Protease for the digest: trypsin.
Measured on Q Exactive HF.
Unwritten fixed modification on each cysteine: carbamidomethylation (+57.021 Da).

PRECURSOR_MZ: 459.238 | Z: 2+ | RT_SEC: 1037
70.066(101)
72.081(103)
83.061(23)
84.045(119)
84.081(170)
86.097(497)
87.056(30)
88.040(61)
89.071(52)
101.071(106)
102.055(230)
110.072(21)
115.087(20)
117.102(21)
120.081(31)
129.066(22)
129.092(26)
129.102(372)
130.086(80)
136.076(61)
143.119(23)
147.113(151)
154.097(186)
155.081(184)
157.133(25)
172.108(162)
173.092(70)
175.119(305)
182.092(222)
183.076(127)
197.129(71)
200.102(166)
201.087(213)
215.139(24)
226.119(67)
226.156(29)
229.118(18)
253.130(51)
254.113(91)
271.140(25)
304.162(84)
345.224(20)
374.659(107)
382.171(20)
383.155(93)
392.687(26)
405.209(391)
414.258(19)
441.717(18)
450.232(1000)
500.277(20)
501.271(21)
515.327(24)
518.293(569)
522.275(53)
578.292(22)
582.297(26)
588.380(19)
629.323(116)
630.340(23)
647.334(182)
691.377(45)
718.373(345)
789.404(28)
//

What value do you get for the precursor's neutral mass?
By the relation M = (m/z − 1.00728) × 2, M is 916.461 Da.

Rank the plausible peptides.
QAAELTER
P(correct): 99%
Not ruled out: n/a

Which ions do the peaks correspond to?
84.045: Imm-E-H2O, 86.097: Imm-L/I, 101.071: a1, 102.055: Imm-E, 172.108: a2, 173.092: int. AE-CO, 175.119: y1, 182.092: b2-H2O, 183.076: b2-NH3, 197.129: int. LT-H2O, 200.102: b2, 201.087: int. AE, 215.139: int. LT, 253.130: b3-H2O, 254.113: b3-NH3, 271.140: b3, 304.162: y2, 382.171: b4-H2O, 383.155: b4-NH3, 405.209: y3, 450.232: precursor-H2O²⁺, 500.277: y4-H2O, 501.271: y4-NH3, 518.293: y4, 629.323: y5-H2O, 647.334: y5, 718.373: y6, 789.404: y7

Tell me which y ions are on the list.
y1, y2, y3, y4, y5, y6 and y7.

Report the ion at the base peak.
Peak m/z 450.232 -> precursor-H2O²⁺: the whole peptide after loss of water.